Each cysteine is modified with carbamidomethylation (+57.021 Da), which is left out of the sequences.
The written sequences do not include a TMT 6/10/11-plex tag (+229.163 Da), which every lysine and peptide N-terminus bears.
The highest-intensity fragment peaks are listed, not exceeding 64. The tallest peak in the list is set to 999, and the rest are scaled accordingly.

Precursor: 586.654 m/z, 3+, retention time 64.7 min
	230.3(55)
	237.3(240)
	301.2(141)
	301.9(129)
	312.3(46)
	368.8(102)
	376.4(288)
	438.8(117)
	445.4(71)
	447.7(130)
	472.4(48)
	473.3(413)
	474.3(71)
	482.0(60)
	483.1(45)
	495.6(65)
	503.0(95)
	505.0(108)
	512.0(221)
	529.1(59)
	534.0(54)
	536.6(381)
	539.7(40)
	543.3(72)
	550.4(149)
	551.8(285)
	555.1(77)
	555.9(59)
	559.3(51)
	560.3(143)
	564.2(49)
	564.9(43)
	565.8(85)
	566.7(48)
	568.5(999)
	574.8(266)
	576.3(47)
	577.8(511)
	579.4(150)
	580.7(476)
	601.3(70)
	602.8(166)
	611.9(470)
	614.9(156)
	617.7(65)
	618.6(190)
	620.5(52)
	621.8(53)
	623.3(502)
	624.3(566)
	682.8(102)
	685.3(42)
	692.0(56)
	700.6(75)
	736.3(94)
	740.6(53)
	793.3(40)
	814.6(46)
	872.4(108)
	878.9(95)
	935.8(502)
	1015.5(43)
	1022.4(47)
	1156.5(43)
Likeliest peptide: YTPTTTQLSCK - almost certain
PTMs: only the fixed ones
Chemical formula: C71[13C]8H130N16[15N]2O24S
Share of listed intensity explained: 41%
Bond coverage: 6 of 10
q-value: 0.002
From protein: Netrin receptor UNC5D (Unc5d, Q8K1S2)
Taxon: Mus musculus
Residues whose order the peaks leave open: Y1-T4
Assigned peaks: {"376.4": "y1", "536.6": "y2", "623.3": "y3", "312.3": "y3(2+)", "736.3": "y4", "368.8": "y4(2+)", "534.0": "y7(2+)", "447.7": "b6(2+)", "512.0": "b7(2+)", "568.5": "b8(2+)", "611.9": "b9(2+)", "692.0": "b10(2+)", "438.8": "b6-H2O(2+)", "503.0": "b7-H2O(2+)", "602.8": "b9-H2O(2+)", "580.7": "prec-H2O(3+)"}

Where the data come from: The sample originates from Mus musculus. Cleavage enzyme: trypsin. Fragmentation by CID. Fragment tolerance: 0.5 m/z.